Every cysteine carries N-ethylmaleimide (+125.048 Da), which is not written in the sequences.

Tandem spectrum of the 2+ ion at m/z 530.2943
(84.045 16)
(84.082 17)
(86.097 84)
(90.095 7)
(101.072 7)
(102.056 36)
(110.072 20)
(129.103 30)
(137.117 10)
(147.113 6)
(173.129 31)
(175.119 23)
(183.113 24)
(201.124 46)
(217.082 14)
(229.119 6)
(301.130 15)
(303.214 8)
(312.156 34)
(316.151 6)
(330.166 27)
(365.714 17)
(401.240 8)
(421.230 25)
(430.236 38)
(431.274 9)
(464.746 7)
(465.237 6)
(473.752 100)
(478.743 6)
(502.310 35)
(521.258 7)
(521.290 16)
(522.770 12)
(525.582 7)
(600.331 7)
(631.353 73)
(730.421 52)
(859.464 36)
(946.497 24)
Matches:
1) LSEVEAQKR, very high, 99%
Modifications: none
Formula: C44H78N14O16
Calculated mass: 1058.5720 Da
Precursor mass error: +1.9 ppm
Share of listed intensity explained: 86%
Bond coverage: 8 of 8
Fragment annotation: y8++ 473.752; L/I immonium 86.097; y5+ 631.353; y6+ 730.421; b2+ 201.124; y7++ 430.236; y7+ 859.464; E immonium 102.056; y4+ 502.310; b3-H2O+ 312.156; a2+ 173.129; b3+ 330.166; y7-H2O++ 421.230; b2-H2O+ 183.113; y8+ 946.497; y1+ 175.119; K-NH3 immonium 84.082; y6++ 365.714; p-H2O++ 521.290; E-H2O immonium 84.045; int(SE) 217.082; y3+ 431.274; y2+ 303.214; y8-H2O++ 464.746; Q immonium 101.072; int(SEV) 316.151; y8-NH3++ 465.237; int(EV) 229.119

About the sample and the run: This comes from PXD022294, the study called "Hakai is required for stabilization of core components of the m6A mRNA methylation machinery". Material from Drosophila melanogaster was analysed. Recorded for this sample: strain: S2R+; material: cells; silac mix: Hakai knockdown (heavy) vs lacZ control knockdown (light), forward. For digestion, trypsin was used. Spectra were recorded on Q Exactive Plus using HCD fragmentation.